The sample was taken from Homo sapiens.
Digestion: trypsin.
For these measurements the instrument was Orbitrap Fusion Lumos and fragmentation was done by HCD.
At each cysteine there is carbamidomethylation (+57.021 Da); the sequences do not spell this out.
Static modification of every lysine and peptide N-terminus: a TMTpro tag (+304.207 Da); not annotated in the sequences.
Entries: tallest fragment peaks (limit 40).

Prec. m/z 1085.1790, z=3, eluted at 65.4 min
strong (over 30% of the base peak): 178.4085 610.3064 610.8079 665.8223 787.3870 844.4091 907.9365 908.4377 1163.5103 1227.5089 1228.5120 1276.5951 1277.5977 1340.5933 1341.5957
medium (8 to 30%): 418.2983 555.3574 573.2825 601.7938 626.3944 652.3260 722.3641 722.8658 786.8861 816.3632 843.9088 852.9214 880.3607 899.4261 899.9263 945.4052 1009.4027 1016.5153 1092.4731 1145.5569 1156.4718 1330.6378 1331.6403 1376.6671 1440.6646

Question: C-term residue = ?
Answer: Arginine (R).

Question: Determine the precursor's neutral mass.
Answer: 3252.515 Da = 3 × (m/z − 1.00728).

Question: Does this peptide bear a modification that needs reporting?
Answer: Modified: yes (oxidation on M22).

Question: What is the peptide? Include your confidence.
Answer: LHACTEEGQLENQVIAFEWDEM(+15.99)QR
Match probability: 0.99
Other candidates: nothing close

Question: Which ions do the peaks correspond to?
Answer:
m/z 418.2983: b1
m/z 555.3574: b2
m/z 573.2825: b7^2
m/z 601.7938: b8^2
m/z 626.3944: b3
m/z 665.8223: b9^2
m/z 722.3641: b10^2
m/z 722.8658: b10^2 isotope
m/z 786.8861: b11^2
m/z 787.3870: b11^2 isotope
m/z 816.3632: y6-CH4SO
m/z 843.9088: b12^2
m/z 844.4091: b12^2 isotope
m/z 880.3607: y6
m/z 899.4261: b13-NH3^2
m/z 899.9263: b13-NH3^2 isotope
m/z 907.9365: b13^2
m/z 908.4377: b13^2 isotope
m/z 945.4052: y7-CH4SO
m/z 1009.4027: y7
m/z 1016.5153: b6
m/z 1092.4731: y8-CH4SO
m/z 1145.5569: b7
m/z 1156.4718: y8
m/z 1163.5103: y9-CH4SO
m/z 1227.5089: y9
m/z 1228.5120: y9 isotope
m/z 1276.5951: y10-CH4SO
m/z 1277.5977: y10-CH4SO isotope
m/z 1330.6378: b9
m/z 1331.6403: b9 isotope
m/z 1340.5933: y10
m/z 1341.5957: y10 isotope